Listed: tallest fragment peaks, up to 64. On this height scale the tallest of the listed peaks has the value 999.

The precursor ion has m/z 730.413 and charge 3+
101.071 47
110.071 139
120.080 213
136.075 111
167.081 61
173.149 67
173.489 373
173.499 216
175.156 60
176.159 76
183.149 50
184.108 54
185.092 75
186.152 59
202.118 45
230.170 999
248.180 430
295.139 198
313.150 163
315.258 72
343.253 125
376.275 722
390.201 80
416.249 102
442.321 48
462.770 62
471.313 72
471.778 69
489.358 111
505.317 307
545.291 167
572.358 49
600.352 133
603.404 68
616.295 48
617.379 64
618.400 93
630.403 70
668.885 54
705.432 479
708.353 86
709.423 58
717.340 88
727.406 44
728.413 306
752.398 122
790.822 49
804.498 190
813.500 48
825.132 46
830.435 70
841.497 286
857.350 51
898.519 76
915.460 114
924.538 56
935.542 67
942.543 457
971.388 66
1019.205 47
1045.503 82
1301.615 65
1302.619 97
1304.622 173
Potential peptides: {"(tmt)-IQEQLTPSQMVSLEK(tmt)": 0.99}
Mods: a TMT 6/10/11-plex tag on the N-terminus and a TMT 6/10/11-plex tag on K15
Chemical formula: C90[13C]8H167N21[15N]2O30S
Theoretical neutral mass: 2188.2179 Da
Intensity explained: 53%
Residues whose order the peaks leave open: P7-Q9
Fragment matches: tag ion = 230.17; y1 = 376.28; y4 = 705.43; b6 = 942.54; y2 = 505.32; b4 = 728.41; b5 = 841.50; int(PSQ-H2O) = 295.14; y5 = 804.50; int(PSQ) = 313.15; b3 = 600.35; b1 = 343.25; y3 = 618.40; a1 = 315.26; b2 = 471.31; y6 = 935.54; b6-H2O = 924.54; a3 = 572.36; a5 = 813.50; imm(Q) = 101.07

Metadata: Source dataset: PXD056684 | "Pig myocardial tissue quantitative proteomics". In terms of species, the sample is from Sus scrofa domesticus. Conditions of this sample: strain: Large White; material: myocardial tissue. Proteins were digested with trypsin. Measured on Orbitrap Fusion (HCD).